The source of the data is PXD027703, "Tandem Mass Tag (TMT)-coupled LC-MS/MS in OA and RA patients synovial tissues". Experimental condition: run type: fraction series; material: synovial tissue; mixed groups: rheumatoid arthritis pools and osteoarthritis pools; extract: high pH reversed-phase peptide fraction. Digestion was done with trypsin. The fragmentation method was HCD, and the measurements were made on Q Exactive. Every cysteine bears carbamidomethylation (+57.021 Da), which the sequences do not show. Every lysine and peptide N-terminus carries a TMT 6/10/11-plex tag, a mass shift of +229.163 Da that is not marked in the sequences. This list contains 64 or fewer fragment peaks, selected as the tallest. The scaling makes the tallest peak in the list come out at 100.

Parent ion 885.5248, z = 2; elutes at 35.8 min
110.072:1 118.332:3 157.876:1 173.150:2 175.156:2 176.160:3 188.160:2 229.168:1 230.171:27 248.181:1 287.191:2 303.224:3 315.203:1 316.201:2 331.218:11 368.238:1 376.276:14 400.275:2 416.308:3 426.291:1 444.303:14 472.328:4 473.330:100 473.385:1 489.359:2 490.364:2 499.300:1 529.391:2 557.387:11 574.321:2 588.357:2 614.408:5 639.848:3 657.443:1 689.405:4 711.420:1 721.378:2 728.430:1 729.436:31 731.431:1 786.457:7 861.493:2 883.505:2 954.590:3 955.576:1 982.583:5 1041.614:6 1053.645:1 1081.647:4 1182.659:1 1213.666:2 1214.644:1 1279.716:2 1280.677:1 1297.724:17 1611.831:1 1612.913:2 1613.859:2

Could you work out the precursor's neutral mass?
First m/z − 1.00728, then × 2: 1769.035 Da.

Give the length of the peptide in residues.
Residue count: 13.

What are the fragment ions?
mz,ion
473.33,y2
729.44,b5
230.17,tag ion
1297.72,b11
444.30,b2
376.28,y1
557.39,b3
331.22,b1
786.46,b6
1041.61,y8
982.58,b8
614.41,b4
1081.65,b9
689.41,y4
954.59,a8
303.22,a1
416.31,a2
1213.67,y10
588.36,y3
529.39,a3
1279.72,b11-H2O
883.51,b7
426.29,b2-H2O
711.42,b5-H2O

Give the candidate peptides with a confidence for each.
TLLGDGPVVTDPK (prob. 99%)

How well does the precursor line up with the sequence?
From the calculated m/z, 885.5243, an error of +0.6 ppm follows.

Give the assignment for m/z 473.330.
The peak at m/z 473.330 is the ion y2, which here means the last 2 residues (PK), charge 1+.

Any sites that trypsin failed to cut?
Count: 0.

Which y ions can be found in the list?
y1, y2, y3, y4, y8 and y10.